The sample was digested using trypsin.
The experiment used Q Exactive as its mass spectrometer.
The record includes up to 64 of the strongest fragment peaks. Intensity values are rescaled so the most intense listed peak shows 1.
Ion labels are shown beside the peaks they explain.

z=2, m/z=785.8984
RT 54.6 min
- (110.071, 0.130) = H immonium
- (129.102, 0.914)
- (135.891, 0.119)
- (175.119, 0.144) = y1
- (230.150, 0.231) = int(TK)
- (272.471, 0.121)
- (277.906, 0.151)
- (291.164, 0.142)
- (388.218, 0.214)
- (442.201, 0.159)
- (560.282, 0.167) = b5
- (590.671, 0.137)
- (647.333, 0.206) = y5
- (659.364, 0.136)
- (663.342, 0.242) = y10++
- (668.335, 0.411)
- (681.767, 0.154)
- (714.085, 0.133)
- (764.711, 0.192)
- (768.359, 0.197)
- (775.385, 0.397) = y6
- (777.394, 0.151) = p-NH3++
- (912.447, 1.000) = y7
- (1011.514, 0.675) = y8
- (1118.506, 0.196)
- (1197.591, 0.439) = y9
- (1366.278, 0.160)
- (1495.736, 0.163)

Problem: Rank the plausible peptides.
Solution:
#1 GSTKWVHQAC(cam)LQR: very high

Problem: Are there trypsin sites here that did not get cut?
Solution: The count is 1, after K4.